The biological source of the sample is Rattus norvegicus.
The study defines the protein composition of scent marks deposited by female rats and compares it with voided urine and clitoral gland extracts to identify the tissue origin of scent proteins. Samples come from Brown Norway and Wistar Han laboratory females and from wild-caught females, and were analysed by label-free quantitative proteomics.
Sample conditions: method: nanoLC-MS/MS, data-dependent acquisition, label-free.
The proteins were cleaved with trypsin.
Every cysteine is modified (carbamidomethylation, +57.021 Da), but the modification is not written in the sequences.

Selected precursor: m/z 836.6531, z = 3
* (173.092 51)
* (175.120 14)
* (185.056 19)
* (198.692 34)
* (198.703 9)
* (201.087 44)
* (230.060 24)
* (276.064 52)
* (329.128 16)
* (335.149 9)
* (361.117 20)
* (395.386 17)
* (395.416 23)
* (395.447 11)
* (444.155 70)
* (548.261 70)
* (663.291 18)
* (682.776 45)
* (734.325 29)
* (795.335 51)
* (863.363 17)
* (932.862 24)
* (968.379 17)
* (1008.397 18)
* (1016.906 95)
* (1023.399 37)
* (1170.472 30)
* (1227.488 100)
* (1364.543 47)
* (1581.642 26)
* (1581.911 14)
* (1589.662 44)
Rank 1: AECDPACDPQHGFCEADNVCR - high
Chemical formula: C98H146N32O38S4; Protein: Protein delta homolog 1 (Dlk1, O70534); Location: 24-44; Taxon: Rattus norvegicus; Observed mass: 2506.937 Da; Cleavage: one end was not made by the enzyme; Residues whose order the peaks leave open: A1-E2, C7-D8, P9-Q10, N18-V19
Peak identities: 173.09 (a2); 175.12 (y1); 201.09 (b2); 276.06 (internal-CD); 329.13 (internal-PAC); 335.15 (y2); 361.12 (b3); 444.16 (internal-CDPA); 548.26 (y4); 663.29 (y5); 682.78 (y11²⁺); 734.33 (y6); 795.34 (y13²⁺); 863.36 (y7); 932.86 (y15²⁺); 968.38 (y16²⁺); 1008.40 (y17-NH3²⁺); 1016.91 (y17²⁺); 1023.40 (y8); 1170.47 (y9); 1227.49 (y10); 1364.54 (y11); 1589.66 (y13)